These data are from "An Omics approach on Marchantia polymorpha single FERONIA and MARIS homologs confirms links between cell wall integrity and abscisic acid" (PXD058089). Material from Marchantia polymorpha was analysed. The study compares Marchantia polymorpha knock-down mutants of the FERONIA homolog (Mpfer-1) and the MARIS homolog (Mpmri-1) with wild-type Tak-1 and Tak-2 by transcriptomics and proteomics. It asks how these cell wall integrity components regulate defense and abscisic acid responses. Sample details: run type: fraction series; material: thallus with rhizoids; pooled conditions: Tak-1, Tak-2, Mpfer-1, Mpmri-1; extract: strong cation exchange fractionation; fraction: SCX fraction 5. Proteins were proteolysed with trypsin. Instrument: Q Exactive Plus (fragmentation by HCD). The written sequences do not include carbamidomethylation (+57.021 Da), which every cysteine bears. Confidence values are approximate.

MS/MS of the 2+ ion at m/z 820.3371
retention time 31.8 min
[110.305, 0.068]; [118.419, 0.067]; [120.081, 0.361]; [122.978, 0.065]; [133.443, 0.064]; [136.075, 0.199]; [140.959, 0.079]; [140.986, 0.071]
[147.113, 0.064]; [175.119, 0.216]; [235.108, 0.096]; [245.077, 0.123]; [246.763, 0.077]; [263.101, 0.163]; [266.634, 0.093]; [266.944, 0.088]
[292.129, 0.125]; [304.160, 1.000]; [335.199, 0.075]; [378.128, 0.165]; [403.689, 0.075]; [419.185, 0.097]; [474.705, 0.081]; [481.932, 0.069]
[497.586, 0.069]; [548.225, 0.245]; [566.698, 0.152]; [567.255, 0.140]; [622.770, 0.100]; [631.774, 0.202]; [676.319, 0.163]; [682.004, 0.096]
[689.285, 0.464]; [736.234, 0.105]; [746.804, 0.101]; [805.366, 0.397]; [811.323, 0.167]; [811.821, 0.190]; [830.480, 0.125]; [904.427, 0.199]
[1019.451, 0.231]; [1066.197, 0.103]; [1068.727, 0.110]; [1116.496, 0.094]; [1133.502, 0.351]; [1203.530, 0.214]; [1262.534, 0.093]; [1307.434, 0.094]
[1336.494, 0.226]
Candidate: FDDENDVEKEDER 0.99
PTMs: none; Molecular formula: C66H98N18O31; Calculated mass: 1638.6645 Da; Precursor mass error: -3.0 ppm; Explained intensity: 71%; Protein's organism: Marchantia polymorpha
Peak annotations:
120.081: immonium F
175.119: y1
235.108: a2
245.077: int. DE
263.101: b2
304.160: y2
378.128: b3
419.185: y3
548.225: y4
567.255: y9++
622.770: y10-H2O++
631.774: y10++
676.319: y5
689.285: y11++
736.234: b6
746.804: y12++
805.366: y6
811.323: precursor-H2O++
811.821: precursor-NH3++
904.427: y7
1019.451: y8
1116.496: y9-NH3
1133.502: y9
1262.534: y10
1336.494: b11